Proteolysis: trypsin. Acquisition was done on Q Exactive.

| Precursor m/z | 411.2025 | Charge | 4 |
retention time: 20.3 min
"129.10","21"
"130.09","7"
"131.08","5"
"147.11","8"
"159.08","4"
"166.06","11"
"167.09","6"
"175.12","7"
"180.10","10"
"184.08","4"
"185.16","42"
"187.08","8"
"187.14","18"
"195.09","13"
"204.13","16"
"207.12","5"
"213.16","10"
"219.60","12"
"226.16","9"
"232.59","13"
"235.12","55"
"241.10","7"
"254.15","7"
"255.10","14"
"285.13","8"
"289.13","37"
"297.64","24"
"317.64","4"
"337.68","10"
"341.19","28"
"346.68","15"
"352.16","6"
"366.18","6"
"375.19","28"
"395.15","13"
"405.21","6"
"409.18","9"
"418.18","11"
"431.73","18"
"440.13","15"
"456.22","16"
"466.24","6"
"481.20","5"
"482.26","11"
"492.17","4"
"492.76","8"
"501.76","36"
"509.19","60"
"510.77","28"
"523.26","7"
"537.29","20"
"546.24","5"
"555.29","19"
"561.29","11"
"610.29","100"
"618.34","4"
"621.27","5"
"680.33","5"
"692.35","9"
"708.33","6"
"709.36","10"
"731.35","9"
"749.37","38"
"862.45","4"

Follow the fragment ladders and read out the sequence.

Precursor m/z 411.2025 at 4+ works out to 1640.781 Da neutral mass.

The y ladder begins at 19.018 (water plus a proton) and is read from the C-terminus:
y1 147.11: +128.09 = K
y2 204.13: +57.02 = G
y3 341.19: +137.06 = H
y4 456.22: +115.03 = D
y5 555.29: +99.07 = V
y6 692.35: +137.06 = H
y7 749.37: +57.02 = G
y8 862.45: +113.08 = L/I
MH+ minus the last y ion: 779.34 = a gap (residues unknown)

We read the b series from the N-terminus, starting from a proton (1.007):
b2 235.12: +234.11 = possibly A + Y, or F + S, or H + P (order not shown)
b3 395.15: +160.03 = C(+57.02)
b4 509.19: +114.04 = N

From b 509.19, y 862.45 and the neutral mass: 271.16 = a gap (residues unknown)

Result: <234.11>C[+57.0215]N<271.16>LGHVDHGK, incomplete where a mass is shown. I and L are not distinguished.

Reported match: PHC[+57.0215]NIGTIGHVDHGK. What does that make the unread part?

234.11: PH, 234.112 by calculation
271.16: IGT, 271.153 by calculation
Its calculated mass is 1640.784 Da, and the precursor gives 1640.781.

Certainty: confident
Fragment annotation:
147.11 → y1
204.13 → y2
341.19 → y3
456.22 → y4
555.29 → y5
692.35 → y6
346.68 → y6^2+
749.37 → y7
375.19 → y7^2+
862.45 → y8
431.73 → y8^2+
482.26 → y9^2+
510.77 → y10^2+
235.12 → b2
395.15 → b3
509.19 → b4
255.10 → b4^2+
129.10 → y1-H2O
130.09 → y1-NH3
731.35 → y7-H2O
366.18 → y7-H2O^2+
501.76 → y10-H2O^2+
492.17 → b4-NH3
207.12 → a2
481.20 → a4
131.08 → internal-GT-CO
159.08 → internal-GT
167.09 → internal-GH-CO
195.09 → internal-GH
352.16 → internal-HVD